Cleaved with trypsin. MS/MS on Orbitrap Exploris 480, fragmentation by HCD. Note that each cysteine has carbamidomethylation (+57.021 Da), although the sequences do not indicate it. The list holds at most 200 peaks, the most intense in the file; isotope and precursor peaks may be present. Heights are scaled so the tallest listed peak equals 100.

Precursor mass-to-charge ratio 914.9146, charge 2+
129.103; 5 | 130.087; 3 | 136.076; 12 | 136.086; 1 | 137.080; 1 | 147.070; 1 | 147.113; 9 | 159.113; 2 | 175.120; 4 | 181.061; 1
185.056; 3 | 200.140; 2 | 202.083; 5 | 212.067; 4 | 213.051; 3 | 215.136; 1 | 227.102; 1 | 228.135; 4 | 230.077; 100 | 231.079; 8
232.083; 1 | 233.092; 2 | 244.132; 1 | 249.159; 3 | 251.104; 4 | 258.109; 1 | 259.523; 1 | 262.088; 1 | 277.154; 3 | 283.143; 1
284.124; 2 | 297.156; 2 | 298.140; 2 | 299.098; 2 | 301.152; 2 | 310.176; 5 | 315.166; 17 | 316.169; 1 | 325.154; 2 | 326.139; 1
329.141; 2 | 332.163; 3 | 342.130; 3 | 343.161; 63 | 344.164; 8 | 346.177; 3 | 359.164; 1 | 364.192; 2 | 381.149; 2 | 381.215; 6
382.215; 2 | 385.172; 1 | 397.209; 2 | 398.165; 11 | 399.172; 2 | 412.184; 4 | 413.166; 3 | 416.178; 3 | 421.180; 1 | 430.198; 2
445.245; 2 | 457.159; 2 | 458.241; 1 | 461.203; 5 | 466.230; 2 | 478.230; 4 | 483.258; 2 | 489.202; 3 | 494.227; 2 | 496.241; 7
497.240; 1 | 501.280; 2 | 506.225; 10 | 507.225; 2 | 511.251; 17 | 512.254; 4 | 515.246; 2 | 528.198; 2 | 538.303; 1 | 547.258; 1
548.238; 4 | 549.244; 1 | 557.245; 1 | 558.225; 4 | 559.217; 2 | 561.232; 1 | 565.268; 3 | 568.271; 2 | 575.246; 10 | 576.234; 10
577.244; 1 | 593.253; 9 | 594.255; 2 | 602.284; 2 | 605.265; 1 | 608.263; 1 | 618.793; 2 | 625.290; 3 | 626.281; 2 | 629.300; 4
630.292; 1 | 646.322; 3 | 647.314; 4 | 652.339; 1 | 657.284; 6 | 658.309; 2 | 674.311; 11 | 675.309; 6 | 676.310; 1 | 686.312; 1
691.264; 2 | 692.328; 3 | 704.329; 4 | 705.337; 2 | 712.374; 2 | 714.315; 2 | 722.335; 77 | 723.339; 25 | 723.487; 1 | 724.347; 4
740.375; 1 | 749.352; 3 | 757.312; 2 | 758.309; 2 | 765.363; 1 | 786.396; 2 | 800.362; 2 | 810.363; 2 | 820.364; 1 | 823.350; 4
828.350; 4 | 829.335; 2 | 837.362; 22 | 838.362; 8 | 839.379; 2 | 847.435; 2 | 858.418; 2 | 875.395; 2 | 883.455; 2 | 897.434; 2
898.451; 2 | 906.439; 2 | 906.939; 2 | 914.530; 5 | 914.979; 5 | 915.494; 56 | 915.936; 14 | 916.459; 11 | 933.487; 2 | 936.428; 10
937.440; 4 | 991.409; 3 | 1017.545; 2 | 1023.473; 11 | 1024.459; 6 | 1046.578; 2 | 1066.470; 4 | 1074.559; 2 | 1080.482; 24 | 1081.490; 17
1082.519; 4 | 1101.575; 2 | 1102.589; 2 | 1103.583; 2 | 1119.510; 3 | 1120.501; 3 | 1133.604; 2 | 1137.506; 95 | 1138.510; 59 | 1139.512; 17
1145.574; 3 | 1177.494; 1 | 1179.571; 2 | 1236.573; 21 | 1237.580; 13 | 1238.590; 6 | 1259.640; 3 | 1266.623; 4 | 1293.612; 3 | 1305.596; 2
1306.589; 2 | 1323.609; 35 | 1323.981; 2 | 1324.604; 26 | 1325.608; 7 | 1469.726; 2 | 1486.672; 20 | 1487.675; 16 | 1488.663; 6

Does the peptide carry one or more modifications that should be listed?
Negative.

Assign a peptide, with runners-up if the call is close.
#1 DNIYSVGGSVDPEDAYK - 0.99

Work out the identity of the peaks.
129.10: y1-H2O
130.09: y1-NH3
136.08: Y immonium
137.08: Y immonium isotope
147.11: y1
200.14: internal NI-CO
202.08: a2
212.07: b2-H2O
213.05: b2-NH3
227.10: internal PE
228.14: internal NI
230.08: b2
231.08: b2 isotope
232.08: b2 2nd isotope
233.09: internal YS-H2O
249.16: internal IY-CO
251.10: internal YS
277.15: internal IY
301.15: internal SVGG
310.18: y2
315.17: a3
316.17: a3 isotope
325.15: b3-H2O
342.13: internal DPE
343.16: b3
344.16: b3 isotope
381.22: y3
413.17: internal PEDA
457.16: internal DPED
478.23: y4-H2O
489.20: b4-NH3
496.24: y4
497.24: y4 isotope
506.23: b4
507.23: b4 isotope
575.25: b5-H2O
576.23: b5-NH3
593.25: b5
594.26: b5 isotope
608.26: y5-NH3
618.79: y12++
625.29: y5
674.31: b6-H2O
675.31: b6-H2O isotope
676.31: b6-H2O 2nd isotope
692.33: b6
704.33: y6-H2O
705.34: y6-H2O isotope
722.34: y6
723.34: y6 isotope
724.35: y6 2nd isotope
749.35: b7
837.36: y7
838.36: y7 isotope
875.40: b9-H2O
936.43: y8
1023.47: y9
1080.48: y10
1081.49: y10 isotope
1137.51: y11
1138.51: y11 isotope
1139.51: y11 2nd isotope
1236.57: y12
1237.58: y12 isotope
1238.59: y12 2nd isotope
1305.60: y13-H2O
1306.59: y13-H2O isotope
1323.61: y13
1324.60: y13 isotope
1325.61: y13 2nd isotope
1486.67: y14
1487.68: y14 isotope

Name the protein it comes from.
Peptidyl-dipeptidase (dcp, Q1MAP5, Rhizobium johnstonii), residues 650 to 666; the same sequence is also encoded elsewhere (other genes: 12).